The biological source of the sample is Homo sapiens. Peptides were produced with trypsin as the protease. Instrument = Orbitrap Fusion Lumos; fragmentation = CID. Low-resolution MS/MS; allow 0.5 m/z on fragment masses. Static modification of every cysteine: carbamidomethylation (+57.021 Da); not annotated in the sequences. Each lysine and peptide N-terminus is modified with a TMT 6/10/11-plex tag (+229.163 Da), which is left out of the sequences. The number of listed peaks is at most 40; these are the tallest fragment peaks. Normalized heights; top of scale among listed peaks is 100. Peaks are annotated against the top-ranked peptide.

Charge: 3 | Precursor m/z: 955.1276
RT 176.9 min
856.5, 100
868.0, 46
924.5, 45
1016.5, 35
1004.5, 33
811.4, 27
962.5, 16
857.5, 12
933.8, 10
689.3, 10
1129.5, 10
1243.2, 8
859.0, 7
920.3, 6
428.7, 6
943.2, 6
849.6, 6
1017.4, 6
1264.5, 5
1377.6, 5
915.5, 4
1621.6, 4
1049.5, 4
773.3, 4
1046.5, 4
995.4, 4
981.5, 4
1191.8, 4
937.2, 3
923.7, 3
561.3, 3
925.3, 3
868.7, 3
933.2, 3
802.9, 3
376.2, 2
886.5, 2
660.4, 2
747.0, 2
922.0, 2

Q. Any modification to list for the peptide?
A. No, there is none to report.

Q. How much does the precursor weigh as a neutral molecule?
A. Applying (m/z − 1.00728) × 3 yields 2862.361 Da.

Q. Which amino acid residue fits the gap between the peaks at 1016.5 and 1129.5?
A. Difference 113.0, in line with leucine or isoleucine (L/I) (residue mass 113.1).

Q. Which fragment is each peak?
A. y8 (856.5); b13²⁺ (868.0); b14²⁺ (924.5); y9 (1016.5); b15²⁺ (1004.5); b12²⁺ (811.4); b6 (962.5); y8 M+1 (857.5); b4 (689.3); y10 (1129.5); b20-H2O²⁺ (1243.2); b13-H2O²⁺ (859.0); y8²⁺ (428.7); y9 M+1 (1017.4); b9 (1264.5); b10 (1377.6); b14-H2O²⁺ (915.5); b12 (1621.6); b7 (1049.5); b15-H2O²⁺ (995.4); b11²⁺ (747.0)

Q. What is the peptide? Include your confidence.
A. {"SEDQCISSQLDELLCPPTTVEGR": 0.99}

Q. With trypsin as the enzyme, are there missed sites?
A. It has none.

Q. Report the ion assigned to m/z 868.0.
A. m/z 868.0 = b13²⁺; the first 13 residues (SEDQCISSQLDEL), charge 2+.

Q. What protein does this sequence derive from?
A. Nuclear receptor coactivator 1 (NCOA1, Q15788), residues 904 to 926.

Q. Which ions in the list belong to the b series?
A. b4, b6, b7, b9, b10, b11, b12, b13, b14 and b15.